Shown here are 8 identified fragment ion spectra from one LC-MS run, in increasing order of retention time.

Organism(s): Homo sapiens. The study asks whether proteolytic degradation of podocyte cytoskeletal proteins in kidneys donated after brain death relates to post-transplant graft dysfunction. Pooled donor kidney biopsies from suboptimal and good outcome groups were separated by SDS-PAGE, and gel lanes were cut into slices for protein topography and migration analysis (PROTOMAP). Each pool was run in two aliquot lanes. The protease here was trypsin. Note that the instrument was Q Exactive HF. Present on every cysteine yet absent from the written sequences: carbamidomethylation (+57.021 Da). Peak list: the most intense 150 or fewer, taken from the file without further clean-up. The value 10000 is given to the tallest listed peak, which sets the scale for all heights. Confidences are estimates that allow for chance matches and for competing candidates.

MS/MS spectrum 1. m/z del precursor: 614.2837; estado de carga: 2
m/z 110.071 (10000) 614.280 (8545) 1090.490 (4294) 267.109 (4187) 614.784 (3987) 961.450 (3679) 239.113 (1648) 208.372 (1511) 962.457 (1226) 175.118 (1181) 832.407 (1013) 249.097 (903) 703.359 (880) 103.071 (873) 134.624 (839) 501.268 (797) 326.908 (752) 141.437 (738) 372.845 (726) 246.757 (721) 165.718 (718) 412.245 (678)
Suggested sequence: HEEEEAKAER, 0.90
Error: +0.1 ppm
Intensity explained: 83%
Backbone bonds with an ion: 5 of 9
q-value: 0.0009
Source protein: Proteasome subunit alpha type-4 (PSMA4, P25789)
Matched peaks: 175.118 y1; 703.359 y6; 832.407 y7; 961.450 y8; 1090.490 y9; 267.109 b2; 249.097 b2-H2O; 239.113 a2; 614.280 precursor++; 110.071 imm(H); 614.784 precursor++ iso1; 962.457 y8 iso1

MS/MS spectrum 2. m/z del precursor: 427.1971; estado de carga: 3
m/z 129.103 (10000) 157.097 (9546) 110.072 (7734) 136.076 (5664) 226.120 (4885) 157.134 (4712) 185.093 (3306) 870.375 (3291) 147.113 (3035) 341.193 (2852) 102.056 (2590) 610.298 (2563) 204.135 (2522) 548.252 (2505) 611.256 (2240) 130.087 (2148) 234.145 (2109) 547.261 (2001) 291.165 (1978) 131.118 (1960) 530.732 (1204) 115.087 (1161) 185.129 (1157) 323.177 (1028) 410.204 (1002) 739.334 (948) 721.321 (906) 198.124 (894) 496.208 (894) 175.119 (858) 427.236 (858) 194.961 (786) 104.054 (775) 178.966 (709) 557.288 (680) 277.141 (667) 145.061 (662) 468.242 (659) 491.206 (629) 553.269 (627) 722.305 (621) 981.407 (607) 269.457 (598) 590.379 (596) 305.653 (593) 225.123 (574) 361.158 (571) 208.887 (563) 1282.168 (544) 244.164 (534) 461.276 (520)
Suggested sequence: SPPQMEGPDHGK, 0.99
Error: +2.5 ppm
Intensity explained: 65%
Backbone bonds with an ion: 8 of 11
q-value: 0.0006
Source protein: Nicotinamide/nicotinic acid mononucleotide adenylyltransferase 3 (NMNAT3, Q96T66)
Matched peaks: 147.113 y1; 204.135 y2; 341.193 y3; 553.269 y5; 277.141 y5++; 610.298 y6; 305.653 y6++; 739.334 y7; 870.375 y8; 548.252 y10++; 185.093 b2; 410.204 b4; 129.103 y1-H2O; 130.087 y1-NH3; 721.321 y7-H2O; 722.305 y7-NH3; 981.407 y9-NH3; 491.206 y9-NH3++; 157.097 a2; 198.124 PQ-CO internal; 226.120 PQ internal; 102.056 imm(E); 104.054 imm(M); 110.072 imm(H)

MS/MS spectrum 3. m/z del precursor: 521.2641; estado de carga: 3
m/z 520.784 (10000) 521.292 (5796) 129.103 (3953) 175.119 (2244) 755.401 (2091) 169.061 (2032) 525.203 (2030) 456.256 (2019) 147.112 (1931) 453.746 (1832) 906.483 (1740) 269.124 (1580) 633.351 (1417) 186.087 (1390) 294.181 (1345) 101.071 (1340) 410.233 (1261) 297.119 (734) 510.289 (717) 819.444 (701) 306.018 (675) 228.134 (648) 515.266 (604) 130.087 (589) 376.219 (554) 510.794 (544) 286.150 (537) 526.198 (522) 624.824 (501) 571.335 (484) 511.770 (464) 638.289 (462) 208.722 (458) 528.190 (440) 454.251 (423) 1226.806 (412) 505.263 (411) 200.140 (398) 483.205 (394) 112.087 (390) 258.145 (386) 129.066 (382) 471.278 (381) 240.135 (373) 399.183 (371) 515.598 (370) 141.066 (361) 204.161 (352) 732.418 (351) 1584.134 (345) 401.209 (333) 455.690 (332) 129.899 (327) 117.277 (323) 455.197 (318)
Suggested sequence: QGQDNLSSVKETQK, 0.99
Error: -2.5 ppm
Intensity explained: 45%
Backbone bonds with an ion: 10 of 13
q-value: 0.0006
Source protein: Endoplasmic reticulum resident protein 29 (ERP29, P30040)
Matched peaks: 147.112 y1; 376.219 y3; 505.263 y4; 633.351 y5; 732.418 y6; 819.444 y7; 410.233 y7++; 906.483 y8; 453.746 y8++; 510.289 y9++; 624.824 y11++; 186.087 b2; 129.103 y1-H2O; 130.087 y1-NH3; 258.145 y2-NH3; 169.061 b2-NH3; 297.119 b3-NH3; 525.203 b5-H2O; 638.289 b6-H2O; 101.071 a1; 286.150 a3; 515.266 precursor-H2O+++; 200.140 NL-CO internal; 228.134 NL internal; 454.251 y8++ iso1; 510.794 y9++ iso1; 515.598 precursor-H2O+++ iso1

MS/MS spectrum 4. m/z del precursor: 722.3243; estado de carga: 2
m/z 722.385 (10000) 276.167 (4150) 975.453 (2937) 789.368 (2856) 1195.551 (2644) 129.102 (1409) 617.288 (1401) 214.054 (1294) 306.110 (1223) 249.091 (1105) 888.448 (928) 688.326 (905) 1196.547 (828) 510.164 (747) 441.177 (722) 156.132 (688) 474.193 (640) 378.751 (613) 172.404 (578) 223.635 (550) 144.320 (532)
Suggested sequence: TM[Oxidation]GYSVTAPEDTR, 0.99
Error: -0.5 ppm
Intensity explained: 44%
Backbone bonds with an ion: 7 of 12
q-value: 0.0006
Source protein: Phosphomannomutase 2 (PMM2, O15305)
Matched peaks: 276.167 y2; 617.288 y5; 688.326 y6; 789.368 y7; 888.448 y8; 1195.551 y11; 249.091 b2; 306.110 b3; 1196.547 y11 iso1

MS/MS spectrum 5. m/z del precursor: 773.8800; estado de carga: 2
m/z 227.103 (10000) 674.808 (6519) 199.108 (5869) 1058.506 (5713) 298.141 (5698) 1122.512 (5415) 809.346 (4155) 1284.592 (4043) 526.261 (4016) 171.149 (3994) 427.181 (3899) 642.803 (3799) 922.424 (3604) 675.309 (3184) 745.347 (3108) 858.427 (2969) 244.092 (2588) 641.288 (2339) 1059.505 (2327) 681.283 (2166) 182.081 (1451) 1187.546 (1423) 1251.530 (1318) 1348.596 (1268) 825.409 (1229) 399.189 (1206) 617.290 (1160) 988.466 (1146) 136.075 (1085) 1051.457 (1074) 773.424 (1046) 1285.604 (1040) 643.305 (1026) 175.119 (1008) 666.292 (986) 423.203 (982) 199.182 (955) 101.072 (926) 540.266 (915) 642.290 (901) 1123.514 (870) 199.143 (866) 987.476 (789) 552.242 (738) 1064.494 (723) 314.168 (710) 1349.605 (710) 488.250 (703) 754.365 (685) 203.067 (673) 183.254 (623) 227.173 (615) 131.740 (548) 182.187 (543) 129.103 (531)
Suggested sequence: VVPEAELQEETM[Oxidation]R, 0.90
Error: +7.1 ppm
Intensity explained: 62%
Backbone bonds with an ion: 10 of 12
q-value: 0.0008
Source protein: Enoyl-CoA hydratase domain-containing protein 3, mitochondrial (ECHDC3, Q96DC8)
Matched peaks: 175.119 y1; 423.203 y3; 552.242 y4; 681.283 y5; 809.346 y6; 922.424 y7; 1051.457 y8; 1122.512 y9; 1251.530 y10; 1348.596 y11; 674.808 y11++; 199.143 b2; 617.290 y5-CH4SO; 745.347 y6-CH4SO; 858.427 y7-CH4SO; 987.476 y8-CH4SO; 1058.506 y9-CH4SO; 1187.546 y10-CH4SO; 642.803 y11-CH4SO++; 666.292 y11-NH3++; 171.149 a2; 298.141 PEA internal; 314.168 AEL internal; 427.181 PEAE internal; 540.266 PEAEL internal; 101.072 imm(Q); 643.305 y11-CH4SO++ iso1; 675.309 y11++ iso1; 1059.505 y9-CH4SO iso1; 1123.514 y9 iso1; 1349.605 y11 iso1

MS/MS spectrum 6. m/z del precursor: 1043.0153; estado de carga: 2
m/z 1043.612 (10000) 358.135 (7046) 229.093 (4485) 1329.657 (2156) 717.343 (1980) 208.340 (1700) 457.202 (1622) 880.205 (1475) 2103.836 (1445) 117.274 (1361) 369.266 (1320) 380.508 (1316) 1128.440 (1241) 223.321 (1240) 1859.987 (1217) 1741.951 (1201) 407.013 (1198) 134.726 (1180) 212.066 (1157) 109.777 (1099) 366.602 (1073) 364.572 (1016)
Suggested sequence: NNEVWLIQKNEPTKENE, 0.90
Error: -0.7 ppm
Intensity explained: 39%
Backbone bonds with an ion: 5 of 16
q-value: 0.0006
Source protein: Heme-binding protein 2 (HEBP2, Q9Y5Z4)
Matched peaks: 717.343 y6; 1329.657 y11; 229.093 b2; 358.135 b3; 457.202 b4; 212.066 b2-NH3

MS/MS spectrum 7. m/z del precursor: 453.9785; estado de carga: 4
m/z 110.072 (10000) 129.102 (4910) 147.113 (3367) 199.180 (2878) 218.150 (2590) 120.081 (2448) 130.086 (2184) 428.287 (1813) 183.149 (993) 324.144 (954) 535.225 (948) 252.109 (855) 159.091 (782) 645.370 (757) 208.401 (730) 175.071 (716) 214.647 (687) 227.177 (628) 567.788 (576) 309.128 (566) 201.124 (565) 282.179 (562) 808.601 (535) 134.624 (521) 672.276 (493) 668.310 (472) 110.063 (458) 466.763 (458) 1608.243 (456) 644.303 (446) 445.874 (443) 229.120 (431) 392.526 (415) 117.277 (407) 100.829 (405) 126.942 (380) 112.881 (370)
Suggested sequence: HNGPEHWHKDFPIAK, 0.99
Error: -0.4 ppm
Intensity explained: 70%
Backbone bonds with an ion: 6 of 14
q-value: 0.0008
Source protein: Carbonic anhydrase 2 (CA2, P00918)
Matched peaks: 147.113 y1; 218.150 y2; 428.287 y4; 214.647 y4++; 252.109 b2; 309.128 b3; 535.225 b5; 129.102 y1-H2O; 130.086 y1-NH3; 201.124 y2-NH3; 282.179 PIA internal; 324.144 HW internal; 110.072 imm(H); 120.081 imm(F); 159.091 imm(W)

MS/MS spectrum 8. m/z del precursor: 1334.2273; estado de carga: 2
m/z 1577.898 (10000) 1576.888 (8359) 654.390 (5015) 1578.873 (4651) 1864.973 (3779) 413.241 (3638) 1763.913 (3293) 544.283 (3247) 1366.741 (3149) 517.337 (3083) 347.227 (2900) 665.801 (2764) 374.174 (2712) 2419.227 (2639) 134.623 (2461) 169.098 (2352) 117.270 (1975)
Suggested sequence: VALEMLFTGEPISAQEALLHGLLSK, 0.90
Error: +1.8 ppm
Intensity explained: 59%
Backbone bonds with an ion: 6 of 24
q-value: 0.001
Source protein: Enoyl-CoA hydratase domain-containing protein 3, mitochondrial (ECHDC3, Q96DC8)
Matched peaks: 347.227 y3; 517.337 y5; 654.390 y6; 1576.888 y15; 413.241 b4; 544.283 b5; 374.174 LEM internal; 1577.898 y15 iso1